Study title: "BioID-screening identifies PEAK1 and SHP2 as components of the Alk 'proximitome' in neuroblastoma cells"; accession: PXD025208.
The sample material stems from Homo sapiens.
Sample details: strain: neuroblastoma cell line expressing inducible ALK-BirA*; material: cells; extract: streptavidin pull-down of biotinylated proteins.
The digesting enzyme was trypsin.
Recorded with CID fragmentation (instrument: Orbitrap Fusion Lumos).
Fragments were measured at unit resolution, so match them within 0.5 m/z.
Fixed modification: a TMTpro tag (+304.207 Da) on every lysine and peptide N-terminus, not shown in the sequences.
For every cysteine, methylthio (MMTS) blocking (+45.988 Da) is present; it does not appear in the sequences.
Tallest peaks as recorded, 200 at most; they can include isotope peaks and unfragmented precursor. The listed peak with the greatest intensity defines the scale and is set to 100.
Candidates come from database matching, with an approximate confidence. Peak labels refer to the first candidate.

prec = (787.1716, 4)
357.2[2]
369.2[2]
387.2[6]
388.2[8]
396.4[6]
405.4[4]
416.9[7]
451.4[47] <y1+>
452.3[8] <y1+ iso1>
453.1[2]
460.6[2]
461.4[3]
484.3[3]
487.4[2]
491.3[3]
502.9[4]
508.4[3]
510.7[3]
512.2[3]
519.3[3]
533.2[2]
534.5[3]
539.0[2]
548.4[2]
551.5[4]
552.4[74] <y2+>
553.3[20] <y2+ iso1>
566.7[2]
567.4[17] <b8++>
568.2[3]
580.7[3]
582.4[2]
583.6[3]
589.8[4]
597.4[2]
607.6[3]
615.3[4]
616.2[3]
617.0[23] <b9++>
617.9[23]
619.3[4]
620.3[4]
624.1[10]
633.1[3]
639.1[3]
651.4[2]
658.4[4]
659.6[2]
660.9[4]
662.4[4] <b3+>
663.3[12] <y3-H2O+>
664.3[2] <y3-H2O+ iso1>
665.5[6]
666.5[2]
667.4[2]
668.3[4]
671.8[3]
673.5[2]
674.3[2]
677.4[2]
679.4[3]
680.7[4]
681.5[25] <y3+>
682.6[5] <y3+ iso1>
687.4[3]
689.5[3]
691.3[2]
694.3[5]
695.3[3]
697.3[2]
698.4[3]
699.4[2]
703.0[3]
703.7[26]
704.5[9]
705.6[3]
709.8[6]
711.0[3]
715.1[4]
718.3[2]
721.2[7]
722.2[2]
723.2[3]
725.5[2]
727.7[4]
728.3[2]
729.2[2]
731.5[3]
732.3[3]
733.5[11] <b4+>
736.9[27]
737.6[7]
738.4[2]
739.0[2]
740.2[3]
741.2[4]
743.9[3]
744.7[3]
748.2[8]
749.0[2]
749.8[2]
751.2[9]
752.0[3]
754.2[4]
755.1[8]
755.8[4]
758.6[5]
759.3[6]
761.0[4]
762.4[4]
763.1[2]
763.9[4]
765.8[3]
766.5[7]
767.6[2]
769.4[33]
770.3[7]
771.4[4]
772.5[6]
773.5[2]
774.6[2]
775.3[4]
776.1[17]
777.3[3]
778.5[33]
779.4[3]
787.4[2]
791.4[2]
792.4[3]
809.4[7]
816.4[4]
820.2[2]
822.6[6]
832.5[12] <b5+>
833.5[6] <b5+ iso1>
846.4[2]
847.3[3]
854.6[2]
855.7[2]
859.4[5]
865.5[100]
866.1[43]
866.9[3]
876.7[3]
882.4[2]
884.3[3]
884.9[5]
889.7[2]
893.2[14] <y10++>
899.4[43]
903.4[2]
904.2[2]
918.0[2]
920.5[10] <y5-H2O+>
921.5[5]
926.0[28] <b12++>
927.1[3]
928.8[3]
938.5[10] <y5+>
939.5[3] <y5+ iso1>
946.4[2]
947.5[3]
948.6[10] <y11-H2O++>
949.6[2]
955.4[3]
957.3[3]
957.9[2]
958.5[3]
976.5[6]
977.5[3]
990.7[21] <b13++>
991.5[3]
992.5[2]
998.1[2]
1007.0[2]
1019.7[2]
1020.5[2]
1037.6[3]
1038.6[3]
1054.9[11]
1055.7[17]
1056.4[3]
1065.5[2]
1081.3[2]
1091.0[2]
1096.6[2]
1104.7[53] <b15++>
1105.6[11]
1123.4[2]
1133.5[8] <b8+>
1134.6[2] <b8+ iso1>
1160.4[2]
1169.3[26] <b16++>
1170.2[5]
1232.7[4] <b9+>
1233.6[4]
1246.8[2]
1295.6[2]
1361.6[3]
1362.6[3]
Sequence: EDIAVN[+0.9840]GEVEGKEEVEQETK (prob. 95%)
Modified residues: deamidation on N6
Molecular formula: C116[13C]21H224N26[15N]6O50
Monoisotopic mass: 3144.6496 Da
Precursor error: +2.5 ppm
Matched intensity: 33%
Bonds covered: 13 of 19
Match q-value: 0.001
From protein: Neurofilament medium polypeptide (NEFM, P07197)
Location: 798-817
Species: Homo sapiens